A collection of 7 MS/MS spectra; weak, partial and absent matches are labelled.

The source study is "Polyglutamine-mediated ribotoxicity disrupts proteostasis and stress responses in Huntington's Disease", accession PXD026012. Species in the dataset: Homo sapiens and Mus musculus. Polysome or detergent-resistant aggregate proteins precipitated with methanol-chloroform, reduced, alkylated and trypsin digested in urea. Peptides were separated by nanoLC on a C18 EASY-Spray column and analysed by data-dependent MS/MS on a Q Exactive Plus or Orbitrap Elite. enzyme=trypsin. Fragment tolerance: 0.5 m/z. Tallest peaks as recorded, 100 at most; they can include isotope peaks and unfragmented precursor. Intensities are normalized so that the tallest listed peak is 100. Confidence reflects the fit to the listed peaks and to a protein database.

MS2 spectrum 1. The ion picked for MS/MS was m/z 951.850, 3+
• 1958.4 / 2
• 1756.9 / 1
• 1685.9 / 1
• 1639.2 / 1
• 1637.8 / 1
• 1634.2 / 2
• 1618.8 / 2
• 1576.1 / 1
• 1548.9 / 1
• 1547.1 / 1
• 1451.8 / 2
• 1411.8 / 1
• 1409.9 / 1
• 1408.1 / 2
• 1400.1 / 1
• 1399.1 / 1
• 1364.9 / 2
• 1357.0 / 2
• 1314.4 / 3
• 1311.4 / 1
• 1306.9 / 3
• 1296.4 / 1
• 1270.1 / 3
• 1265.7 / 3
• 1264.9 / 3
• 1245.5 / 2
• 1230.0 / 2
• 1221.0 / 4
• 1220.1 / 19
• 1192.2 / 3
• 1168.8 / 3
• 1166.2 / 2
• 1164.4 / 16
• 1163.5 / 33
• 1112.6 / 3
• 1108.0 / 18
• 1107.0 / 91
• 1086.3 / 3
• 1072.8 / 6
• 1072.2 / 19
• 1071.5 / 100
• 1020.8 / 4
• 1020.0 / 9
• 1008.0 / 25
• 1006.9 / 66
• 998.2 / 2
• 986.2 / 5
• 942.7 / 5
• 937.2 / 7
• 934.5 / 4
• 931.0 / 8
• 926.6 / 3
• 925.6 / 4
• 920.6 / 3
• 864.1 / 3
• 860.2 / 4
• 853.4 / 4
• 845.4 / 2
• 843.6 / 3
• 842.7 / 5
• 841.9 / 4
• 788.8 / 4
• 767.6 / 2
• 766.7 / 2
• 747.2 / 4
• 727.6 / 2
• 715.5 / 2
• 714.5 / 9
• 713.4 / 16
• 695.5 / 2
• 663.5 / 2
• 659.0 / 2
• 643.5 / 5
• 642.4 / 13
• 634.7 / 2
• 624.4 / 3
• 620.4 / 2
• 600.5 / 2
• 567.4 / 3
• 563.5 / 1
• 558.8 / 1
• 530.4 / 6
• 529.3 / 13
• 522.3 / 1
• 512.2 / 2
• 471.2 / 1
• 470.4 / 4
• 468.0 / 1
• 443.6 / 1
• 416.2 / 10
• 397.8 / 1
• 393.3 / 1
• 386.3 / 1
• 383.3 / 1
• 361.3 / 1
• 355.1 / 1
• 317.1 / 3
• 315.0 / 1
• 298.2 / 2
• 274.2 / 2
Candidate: (+43.01)-TGDVLLAEPADFESLLLSRPVLEGLR, weak, 40%
Assignments: 317.1 [b3], 416.2 [b4], 529.3 [b5], 530.4 [b5 13C], 624.4 [b6-18], 642.4 [b6], 643.5 [b6 13C], 695.5 [b7-18], 713.4 [b7], 714.5 [b7 13C], 1006.9 [y18^2], 1071.5 [y19^2], 1107.0 [y20^2], 1163.5 [y21^2], 1220.1 [y22^2]

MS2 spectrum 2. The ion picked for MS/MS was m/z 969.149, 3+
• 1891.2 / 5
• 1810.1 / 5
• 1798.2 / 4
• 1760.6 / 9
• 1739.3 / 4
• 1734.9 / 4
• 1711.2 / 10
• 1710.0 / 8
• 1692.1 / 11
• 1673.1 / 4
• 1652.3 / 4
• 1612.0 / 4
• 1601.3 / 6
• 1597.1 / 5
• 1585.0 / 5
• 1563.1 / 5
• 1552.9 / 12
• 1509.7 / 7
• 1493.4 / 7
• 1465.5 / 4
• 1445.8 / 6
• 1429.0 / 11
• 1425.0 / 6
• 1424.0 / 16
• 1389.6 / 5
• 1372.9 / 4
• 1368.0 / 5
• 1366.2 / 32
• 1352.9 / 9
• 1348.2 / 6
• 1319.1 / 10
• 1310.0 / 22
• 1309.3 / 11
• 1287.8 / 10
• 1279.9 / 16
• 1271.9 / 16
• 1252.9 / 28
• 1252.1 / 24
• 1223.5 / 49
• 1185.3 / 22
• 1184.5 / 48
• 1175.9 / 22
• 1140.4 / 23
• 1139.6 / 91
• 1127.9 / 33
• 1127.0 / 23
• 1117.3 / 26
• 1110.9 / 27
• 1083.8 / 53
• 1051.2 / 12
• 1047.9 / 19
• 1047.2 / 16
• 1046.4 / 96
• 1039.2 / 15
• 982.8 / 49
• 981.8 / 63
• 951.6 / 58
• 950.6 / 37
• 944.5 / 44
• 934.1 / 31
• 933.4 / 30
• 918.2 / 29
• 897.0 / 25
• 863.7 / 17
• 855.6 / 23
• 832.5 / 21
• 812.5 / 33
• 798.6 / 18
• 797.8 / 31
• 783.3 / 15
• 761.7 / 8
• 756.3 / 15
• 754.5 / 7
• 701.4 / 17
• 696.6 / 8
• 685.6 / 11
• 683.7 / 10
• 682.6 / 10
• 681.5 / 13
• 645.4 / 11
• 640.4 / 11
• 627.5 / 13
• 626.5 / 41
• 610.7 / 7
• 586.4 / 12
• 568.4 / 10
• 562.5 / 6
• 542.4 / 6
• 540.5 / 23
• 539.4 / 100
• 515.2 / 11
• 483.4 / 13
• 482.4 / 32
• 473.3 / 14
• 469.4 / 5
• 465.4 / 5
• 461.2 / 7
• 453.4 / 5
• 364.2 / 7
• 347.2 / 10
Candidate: (+43.01)-ASSDGPAGEEPVAGQEALTLGLWSGPLPR, strong, 85%
Modifications: carbamylation on the N-terminus; Formula: C126H197N35O44; Explained intensity: 42%; From protein: Ribonucleases P/MRP protein subunit POP1 (POP1, Q99575); Protein's organism: Homo sapiens; Order taken from the database: A1-S2, D4-G5, P6-G8, V12-A17, T19-L22, P26-P28
Assignments: 461.2 [b5], 465.4 [y4-17], 482.4 [y4], 483.4 [y4 13C], 539.4 [y5], 540.5 [y5 13C], 626.5 [y6], 627.5 [y6 13C], 754.5 [b16-18^2], 812.5 [y7], 855.6 [b18^2], 897.0 [b19-18^2], 933.4 [y18^2], 944.5 [b10], 981.8 [y19^2], 1046.4 [y20^2], 1047.9 [b22^2], 1110.9 [y21^2], 1184.5 [b24^2], 1223.5 [y24^2], 1252.1 [y25^2 or b26-18^2], 1309.3 [y26^2], 1310.0 [y12], 1352.9 [y27^2], 1366.2 [b28^2], 1710.0 [b18]

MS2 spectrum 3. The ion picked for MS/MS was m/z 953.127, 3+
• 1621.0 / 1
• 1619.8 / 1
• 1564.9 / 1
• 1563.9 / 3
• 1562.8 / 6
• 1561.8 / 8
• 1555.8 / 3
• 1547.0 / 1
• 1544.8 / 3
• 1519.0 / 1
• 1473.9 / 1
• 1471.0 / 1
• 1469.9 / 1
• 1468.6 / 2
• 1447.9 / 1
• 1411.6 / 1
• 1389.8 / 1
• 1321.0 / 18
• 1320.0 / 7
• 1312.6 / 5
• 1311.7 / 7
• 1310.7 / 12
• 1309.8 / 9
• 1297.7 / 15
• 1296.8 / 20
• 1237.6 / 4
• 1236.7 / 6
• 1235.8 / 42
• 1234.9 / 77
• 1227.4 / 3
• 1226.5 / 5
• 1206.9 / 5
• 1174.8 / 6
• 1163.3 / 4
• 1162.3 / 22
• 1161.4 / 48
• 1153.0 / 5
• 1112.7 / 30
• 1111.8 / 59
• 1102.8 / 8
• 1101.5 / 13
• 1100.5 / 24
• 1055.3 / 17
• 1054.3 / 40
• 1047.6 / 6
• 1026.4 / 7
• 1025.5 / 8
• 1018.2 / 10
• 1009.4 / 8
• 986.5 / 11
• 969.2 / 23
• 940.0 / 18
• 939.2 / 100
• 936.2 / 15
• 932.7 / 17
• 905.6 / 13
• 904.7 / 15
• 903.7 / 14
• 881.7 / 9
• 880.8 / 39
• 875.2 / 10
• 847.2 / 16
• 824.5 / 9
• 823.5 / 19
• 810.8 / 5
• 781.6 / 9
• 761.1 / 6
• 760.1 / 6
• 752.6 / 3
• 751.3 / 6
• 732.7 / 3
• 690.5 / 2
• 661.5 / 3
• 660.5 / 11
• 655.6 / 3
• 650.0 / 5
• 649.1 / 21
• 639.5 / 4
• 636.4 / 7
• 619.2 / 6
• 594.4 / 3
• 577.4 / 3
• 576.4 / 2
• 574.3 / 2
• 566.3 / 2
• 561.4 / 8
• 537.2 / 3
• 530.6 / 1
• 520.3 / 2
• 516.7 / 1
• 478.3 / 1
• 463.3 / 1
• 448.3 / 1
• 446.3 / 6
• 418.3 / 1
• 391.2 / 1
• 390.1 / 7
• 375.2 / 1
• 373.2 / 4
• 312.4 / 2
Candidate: (+43.01)-SMKFVDGLMIHSGDPVNYYVDTAVR, weak, 60%; or SMK(+43.01)FVDGLMIHSGDPVNYYVDTAVR, very weak, 25%
Assignments (top candidate): 373.2 [b3-17], 390.1 [b3], 391.2 [b3 13C], 446.3 [y4], 520.3 [b4-17], 537.2 [b4], 561.4 [y5], 636.4 [b5], 649.1 [y11^2], 660.5 [y6], 661.5 [y6 13C], 751.3 [b6], 781.6 [b14^2], 823.5 [y7], 824.5 [y7 13C], 847.2 [y15^2], 903.7 [y16^2], 969.2 [y17^2], 986.5 [y8], 1009.4 [b18-18^2 or b18-17^2], 1018.2 [b18^2], 1025.5 [y18^2], 1054.3 [y19^2], 1100.5 [y9], 1101.5 [y9 13C], 1111.8 [y20^2], 1161.4 [y21^2], 1206.9 [b21^2], 1234.9 [y22^2], 1296.8 [y11], 1297.7 [y11 13C], 1544.8 [b14-17], 1555.8 [y14], 1561.8 [b14], 1562.8 [b14 13C]

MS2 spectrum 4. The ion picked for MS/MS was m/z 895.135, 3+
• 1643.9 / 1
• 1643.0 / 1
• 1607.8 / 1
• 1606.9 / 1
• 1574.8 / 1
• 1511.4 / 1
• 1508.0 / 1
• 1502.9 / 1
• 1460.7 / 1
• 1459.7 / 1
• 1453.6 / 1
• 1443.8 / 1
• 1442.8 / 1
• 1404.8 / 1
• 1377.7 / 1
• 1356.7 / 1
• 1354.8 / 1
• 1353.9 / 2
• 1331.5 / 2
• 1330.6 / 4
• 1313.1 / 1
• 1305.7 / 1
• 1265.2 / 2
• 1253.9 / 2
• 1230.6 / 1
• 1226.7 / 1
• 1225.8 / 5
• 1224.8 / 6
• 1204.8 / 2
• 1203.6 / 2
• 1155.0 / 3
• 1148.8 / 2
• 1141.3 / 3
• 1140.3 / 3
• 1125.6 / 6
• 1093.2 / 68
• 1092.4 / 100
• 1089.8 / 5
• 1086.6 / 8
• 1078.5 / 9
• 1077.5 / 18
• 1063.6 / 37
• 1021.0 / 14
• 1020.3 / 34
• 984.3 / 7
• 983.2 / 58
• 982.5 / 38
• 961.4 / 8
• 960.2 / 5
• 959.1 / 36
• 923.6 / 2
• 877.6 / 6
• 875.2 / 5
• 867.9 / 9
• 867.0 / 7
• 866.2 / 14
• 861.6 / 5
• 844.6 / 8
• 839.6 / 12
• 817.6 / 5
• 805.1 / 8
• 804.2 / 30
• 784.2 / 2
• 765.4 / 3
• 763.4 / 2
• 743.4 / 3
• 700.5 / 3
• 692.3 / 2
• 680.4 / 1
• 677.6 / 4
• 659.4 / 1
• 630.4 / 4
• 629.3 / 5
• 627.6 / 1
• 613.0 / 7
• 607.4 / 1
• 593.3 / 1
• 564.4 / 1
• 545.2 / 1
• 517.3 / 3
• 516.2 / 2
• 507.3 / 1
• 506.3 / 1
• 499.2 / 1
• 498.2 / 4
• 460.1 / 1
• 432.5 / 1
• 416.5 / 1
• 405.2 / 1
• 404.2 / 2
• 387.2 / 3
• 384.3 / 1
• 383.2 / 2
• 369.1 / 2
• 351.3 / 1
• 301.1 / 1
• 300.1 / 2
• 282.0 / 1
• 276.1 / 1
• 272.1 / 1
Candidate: (+43.01)-ITFTGEADQAPGVEPGDIVLLLQEK, weak, 40%
Assignments: 517.3 [y4], 613.0 [y11^2], 677.6 [y12^2], 743.4 [y6], 804.2 [y15^2], 839.6 [y16^2], 1077.5 [b10], 1078.5 [b10 13C], 1089.8 [y21^2], 1140.3 [y22^2], 1224.8 [y11], 1225.8 [y11 13C], 1330.6 [b13], 1331.5 [b13 13C], 1353.9 [y12], 1354.8 [y12 13C]

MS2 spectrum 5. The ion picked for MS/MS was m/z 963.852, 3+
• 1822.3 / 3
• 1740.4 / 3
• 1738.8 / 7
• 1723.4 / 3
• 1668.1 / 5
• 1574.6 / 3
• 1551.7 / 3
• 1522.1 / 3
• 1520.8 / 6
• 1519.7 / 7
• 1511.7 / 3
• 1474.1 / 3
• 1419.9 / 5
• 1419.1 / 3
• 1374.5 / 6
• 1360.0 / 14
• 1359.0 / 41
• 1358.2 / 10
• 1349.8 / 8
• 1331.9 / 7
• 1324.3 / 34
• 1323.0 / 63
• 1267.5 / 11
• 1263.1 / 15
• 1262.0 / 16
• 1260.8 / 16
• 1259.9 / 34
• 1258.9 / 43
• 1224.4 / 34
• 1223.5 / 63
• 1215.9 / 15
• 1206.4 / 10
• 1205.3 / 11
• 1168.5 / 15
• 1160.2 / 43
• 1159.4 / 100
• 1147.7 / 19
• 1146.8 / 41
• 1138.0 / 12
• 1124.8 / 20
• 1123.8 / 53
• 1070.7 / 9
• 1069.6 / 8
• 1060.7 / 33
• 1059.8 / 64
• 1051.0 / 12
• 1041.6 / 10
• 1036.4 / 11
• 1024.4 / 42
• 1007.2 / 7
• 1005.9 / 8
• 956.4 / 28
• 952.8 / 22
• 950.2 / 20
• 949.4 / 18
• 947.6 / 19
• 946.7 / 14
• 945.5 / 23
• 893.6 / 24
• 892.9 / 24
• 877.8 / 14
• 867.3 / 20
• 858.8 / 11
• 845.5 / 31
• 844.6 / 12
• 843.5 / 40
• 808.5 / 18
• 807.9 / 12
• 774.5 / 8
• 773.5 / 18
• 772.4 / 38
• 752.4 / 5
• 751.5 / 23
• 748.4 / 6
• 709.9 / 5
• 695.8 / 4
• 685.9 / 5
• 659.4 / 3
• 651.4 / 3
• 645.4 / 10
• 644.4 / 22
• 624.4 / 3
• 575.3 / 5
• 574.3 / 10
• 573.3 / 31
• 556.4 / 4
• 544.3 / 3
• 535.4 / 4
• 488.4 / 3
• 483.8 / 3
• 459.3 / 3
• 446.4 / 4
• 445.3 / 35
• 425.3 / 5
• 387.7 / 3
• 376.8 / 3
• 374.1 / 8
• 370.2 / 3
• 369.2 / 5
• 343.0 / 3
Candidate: (+57.02)-YRAGTLTVEELGATLTSLLAQAQAQAR, weak, 50%; or YRAGTLTVEE(+57.02)LGATLTSLLAQAQAQAR, very weak, 5%
Assignments (top candidate): 374.1 [y3], 445.3 [y4], 446.4 [y4 13C], 535.4 [y10^2], 556.4 [y5-17], 573.3 [y5], 574.3 [y5 13C], 644.4 [y6], 645.4 [y6 13C], 685.9 [y13^2], 709.9 [b13^2], 751.5 [b14-18^2], 772.4 [y7], 773.5 [y7 13C], 807.9 [b15-18^2], 843.5 [y8], 844.6 [y8 13C], 867.3 [b16^2], 956.4 [y9], 1024.4 [b19^2], 1059.8 [b20^2], 1069.6 [y10], 1123.8 [b21^2], 1159.4 [b22^2], 1223.5 [b23^2], 1258.9 [b24^2], 1323.0 [b25^2], 1358.2 [b26^2], 1519.7 [b14], 1520.8 [b14 13C]

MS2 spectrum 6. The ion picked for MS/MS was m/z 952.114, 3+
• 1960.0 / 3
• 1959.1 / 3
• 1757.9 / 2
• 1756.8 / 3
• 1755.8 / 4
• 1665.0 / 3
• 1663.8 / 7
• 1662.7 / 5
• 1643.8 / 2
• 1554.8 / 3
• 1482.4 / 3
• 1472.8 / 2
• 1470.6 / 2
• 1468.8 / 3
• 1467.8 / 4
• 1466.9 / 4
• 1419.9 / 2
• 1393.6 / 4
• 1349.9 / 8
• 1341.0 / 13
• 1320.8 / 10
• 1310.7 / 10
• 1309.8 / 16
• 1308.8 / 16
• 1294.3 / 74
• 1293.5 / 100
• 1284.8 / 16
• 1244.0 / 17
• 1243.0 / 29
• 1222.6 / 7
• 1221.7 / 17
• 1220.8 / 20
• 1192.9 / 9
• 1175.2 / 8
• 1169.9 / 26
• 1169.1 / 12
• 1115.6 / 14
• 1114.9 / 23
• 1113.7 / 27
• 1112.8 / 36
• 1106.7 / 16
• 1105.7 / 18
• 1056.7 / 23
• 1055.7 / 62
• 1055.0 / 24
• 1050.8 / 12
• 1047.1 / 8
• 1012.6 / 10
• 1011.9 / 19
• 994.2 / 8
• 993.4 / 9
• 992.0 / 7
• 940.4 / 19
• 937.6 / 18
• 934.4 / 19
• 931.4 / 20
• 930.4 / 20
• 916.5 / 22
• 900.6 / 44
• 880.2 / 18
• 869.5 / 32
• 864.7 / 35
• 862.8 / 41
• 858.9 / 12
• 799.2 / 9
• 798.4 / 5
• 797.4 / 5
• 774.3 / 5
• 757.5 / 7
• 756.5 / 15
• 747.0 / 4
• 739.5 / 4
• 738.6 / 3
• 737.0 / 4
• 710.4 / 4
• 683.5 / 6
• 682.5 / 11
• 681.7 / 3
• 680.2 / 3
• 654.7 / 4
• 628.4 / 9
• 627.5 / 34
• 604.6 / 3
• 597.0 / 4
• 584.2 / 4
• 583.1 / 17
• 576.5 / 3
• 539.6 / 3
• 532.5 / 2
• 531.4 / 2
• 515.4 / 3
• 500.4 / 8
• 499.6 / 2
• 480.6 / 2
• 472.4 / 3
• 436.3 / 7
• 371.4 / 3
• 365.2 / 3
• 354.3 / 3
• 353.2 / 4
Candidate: (+57.02)-VLTFLDSHC(+57.02)EC(+57.02)NEHWLEPLLER, moderate, 80%
Assignments: 353.2 [b3-18], 371.4 [b3], 500.4 [b4-18], 597.0 [y9^2], 627.5 [y5], 628.4 [y5 13C], 710.4 [b11^2], 739.5 [y6-17], 756.5 [y6], 757.5 [y6 13C], 798.4 [y12^2], 862.8 [y13^2 or y20^3], 869.5 [y7], 900.6 [b14^2], 993.4 [b15^2], 1011.9 [y15^2], 1055.0 [y16^2], 1055.7 [y8], 1056.7 [y8 13C], 1105.7 [b17-18^2], 1112.8 [y17^2], 1169.1 [y18^2], 1192.9 [y9], 1243.0 [y19^2], 1293.5 [y20^2], 1341.0 [b21^2 or y21-18^2], 1349.9 [y21^2], 1662.7 [b13], 1663.8 [b13 13C]

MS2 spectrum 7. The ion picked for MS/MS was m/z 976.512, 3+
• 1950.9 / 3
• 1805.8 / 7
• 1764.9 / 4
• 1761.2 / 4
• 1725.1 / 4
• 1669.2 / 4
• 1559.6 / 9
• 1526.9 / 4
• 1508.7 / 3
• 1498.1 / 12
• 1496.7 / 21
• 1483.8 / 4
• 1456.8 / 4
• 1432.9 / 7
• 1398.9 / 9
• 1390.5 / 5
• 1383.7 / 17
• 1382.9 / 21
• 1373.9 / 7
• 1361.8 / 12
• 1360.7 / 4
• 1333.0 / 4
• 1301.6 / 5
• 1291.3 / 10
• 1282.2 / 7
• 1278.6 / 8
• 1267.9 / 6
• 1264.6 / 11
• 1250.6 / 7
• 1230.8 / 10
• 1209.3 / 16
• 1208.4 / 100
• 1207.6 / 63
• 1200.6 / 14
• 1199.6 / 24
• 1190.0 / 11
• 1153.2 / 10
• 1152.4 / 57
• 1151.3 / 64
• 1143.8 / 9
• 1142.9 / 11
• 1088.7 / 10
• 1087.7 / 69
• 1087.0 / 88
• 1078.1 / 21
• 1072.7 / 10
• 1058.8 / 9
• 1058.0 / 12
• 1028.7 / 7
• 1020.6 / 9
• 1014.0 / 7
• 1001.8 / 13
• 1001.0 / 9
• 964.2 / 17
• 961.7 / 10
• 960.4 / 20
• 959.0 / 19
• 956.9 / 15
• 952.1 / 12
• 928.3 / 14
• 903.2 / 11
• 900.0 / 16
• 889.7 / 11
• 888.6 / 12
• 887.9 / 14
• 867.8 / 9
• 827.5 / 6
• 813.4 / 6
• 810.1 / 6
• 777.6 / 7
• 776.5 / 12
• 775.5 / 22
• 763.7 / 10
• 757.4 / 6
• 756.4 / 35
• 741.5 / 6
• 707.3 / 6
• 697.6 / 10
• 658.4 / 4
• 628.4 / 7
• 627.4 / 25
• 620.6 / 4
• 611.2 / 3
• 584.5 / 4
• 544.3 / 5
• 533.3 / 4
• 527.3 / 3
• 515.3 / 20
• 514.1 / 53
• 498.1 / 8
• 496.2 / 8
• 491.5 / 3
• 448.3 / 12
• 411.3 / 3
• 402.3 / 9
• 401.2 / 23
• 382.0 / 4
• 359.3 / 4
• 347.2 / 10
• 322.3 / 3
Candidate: (+43.01)-DELILEGNDIELVSNSAALIQQATTVK, strong, 90%
Modifications: carbamylation on the N-terminus; Formula: C125H211N33O47; Explained intensity: 41%; Order taken from the database: D1-L3, D9-V13, S14-N15, S16-A17, Q21-A23, T25-K27
Assignments: 347.2 [y3], 401.2 [b3], 448.3 [y4], 496.2 [b4-18], 514.1 [b4], 515.3 [b4 13C], 627.4 [b5], 628.4 [b5 13C], 756.4 [b6], 775.5 [y7], 776.5 [y7 13C], 813.4 [b7], 888.6 [y8], 964.2 [b18^2], 1001.0 [y19^2], 1020.6 [b19^2], 1058.0 [y20^2], 1072.7 [y10], 1087.0 [y21^2], 1151.3 [y22^2], 1207.6 [y23^2], 1230.8 [y12], 1264.6 [y24^2], 1282.2 [b24-18^2], 1291.3 [b24^2], 1496.7 [b13]